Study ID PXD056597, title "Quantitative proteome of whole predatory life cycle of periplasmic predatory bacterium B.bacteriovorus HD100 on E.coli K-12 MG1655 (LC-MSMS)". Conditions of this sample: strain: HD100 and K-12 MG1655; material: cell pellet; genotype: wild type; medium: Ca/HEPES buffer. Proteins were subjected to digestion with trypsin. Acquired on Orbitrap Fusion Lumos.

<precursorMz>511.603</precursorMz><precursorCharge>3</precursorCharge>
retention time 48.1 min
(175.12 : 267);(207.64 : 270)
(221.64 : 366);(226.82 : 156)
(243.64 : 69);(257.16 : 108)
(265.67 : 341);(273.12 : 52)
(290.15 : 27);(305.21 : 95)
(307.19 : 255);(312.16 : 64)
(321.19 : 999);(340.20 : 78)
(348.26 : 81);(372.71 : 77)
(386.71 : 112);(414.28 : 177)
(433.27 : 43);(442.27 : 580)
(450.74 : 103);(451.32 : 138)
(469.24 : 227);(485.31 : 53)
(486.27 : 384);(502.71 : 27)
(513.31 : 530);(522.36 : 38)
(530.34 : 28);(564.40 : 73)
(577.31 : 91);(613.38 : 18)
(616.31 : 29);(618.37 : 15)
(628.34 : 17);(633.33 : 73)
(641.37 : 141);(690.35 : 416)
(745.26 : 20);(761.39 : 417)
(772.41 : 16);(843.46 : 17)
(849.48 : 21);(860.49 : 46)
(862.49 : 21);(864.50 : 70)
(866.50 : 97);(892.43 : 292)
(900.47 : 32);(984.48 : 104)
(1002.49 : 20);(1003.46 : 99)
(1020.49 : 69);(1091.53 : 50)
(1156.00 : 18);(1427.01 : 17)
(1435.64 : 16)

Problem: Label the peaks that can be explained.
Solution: y1+ at 175.12 | y2+ at 290.15 | y4+ at 486.27 | y4++ at 243.64 | y5+ at 633.33 | y6+ at 690.35 | y7+ at 761.39 | y8+ at 892.43 | y9+ at 1020.49 | y10+ at 1091.53 | b1+ at 442.27 | b1++ at 221.64 | b2+ at 513.31 | b2++ at 257.16 | b3+ at 641.37 | b3++ at 321.19 | b4+ at 772.41 | b4++ at 386.71 | b6+ at 900.47 | b6++ at 450.74 | y2-NH3+ at 273.12 | y4-NH3+ at 469.24 | y5-NH3+ at 616.31 | y9-NH3+ at 1003.46 | a1+ at 414.28 | a2+ at 485.31 | a3+ at 613.38 | internal PVD at 312.16 | tag ion at 305.21

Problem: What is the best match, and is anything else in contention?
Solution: (+304.21)-HAQMAGFPVDR, almost certain